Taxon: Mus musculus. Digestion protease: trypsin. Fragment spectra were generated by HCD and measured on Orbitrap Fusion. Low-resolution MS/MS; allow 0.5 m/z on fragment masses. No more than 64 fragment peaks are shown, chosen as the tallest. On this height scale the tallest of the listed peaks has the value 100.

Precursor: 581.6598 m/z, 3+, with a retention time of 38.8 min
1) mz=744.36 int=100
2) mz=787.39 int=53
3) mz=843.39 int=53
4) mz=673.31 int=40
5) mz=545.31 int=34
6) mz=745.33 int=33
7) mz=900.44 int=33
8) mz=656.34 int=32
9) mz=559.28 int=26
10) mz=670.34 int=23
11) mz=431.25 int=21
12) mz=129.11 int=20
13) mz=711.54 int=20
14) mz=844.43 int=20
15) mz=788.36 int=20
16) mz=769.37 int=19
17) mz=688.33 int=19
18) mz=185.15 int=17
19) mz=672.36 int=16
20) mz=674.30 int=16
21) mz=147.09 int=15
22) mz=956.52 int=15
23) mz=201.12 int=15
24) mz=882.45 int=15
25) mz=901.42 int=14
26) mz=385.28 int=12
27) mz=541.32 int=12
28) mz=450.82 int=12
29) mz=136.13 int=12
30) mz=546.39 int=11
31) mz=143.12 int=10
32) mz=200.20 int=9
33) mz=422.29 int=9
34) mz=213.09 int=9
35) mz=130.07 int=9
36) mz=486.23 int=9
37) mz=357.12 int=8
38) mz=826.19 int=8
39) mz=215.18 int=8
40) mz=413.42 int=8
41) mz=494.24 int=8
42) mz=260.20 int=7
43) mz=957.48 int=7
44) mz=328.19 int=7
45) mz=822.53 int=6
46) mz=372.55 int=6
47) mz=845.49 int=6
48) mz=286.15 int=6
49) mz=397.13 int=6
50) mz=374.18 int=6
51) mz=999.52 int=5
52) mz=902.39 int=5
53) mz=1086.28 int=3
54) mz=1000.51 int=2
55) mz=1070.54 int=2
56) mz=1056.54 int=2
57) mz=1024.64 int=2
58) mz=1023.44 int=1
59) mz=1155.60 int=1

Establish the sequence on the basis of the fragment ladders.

Precursor m/z 581.6598, charge 3+, neutral mass 1741.958 Da.

y ions read from the C-terminal end; the starting point is water plus a proton (19.018):
y1 147.09: +128.07 = K/Q
y2 260.20: +113.11 = L/I
y3 374.18: +113.98 = N
y4 431.25: +57.07 = G
y5 545.31: +114.06 = N
y6 673.31: +128.00 = K/Q
y7 744.36: +71.05 = A
y8 843.39: +99.03 = V
y9 956.52: +113.13 = L/I
Going from the last y ion to the whole peptide (MH+): 786.44 = residues left unassigned

Start at 1.007 (a proton) and follow the b series from the N-terminus:
b? 357.12: +356.11 = residues left unassigned
b? 486.23: +129.11 = E
b? 688.33: +202.10 = a gap that may be A + M, or C + V, or D + S, or T + T (this step gives no order)
b? 787.39: +99.06 = V
b? 900.44: +113.05 = L/I
b? 999.52: +99.08 = V
b? 1070.54: +71.02 = A

Combined: <356.11>E<202.10>VLVA(K/Q)NGNL(K/Q). These steps give only the mass of each gap. L is written for L/I.

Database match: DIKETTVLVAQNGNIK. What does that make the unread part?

The gap of 356.11 is DIK, calculated 356.206.
The gap of 202.10 is TT, calculated 202.095.
Calculated mass 1741.957 Da; observed 1741.958 Da.

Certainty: 0.99
Identified fragments: 129.11 (y1-H2O) | 147.09 (y1) | 201.12 (a2) | 260.20 (y2) | 357.12 (b3) | 372.55 (y7++) | 374.18 (y3) | 422.29 (y8++) | 431.25 (y4) | 450.82 (b8++) | 486.23 (b4) | 545.31 (y5) | 546.39 (y5 iso1) | 559.28 (a5) | 670.34 (b6-H2O) | 673.31 (y6) | 674.30 (y6 iso1) | 688.33 (b6) | 744.36 (y7) | 745.33 (y7 iso1) | 769.37 (b7-H2O) | 787.39 (b7) | 788.36 (b7 iso1) | 843.39 (y8) | 844.43 (y8 iso1) | 882.45 (b8-H2O) | 900.44 (b8) | 901.42 (b8 iso1) | 956.52 (y9) | 957.48 (y9 iso1) | 999.52 (b9) | 1000.51 (b9 iso1) | 1070.54 (b10)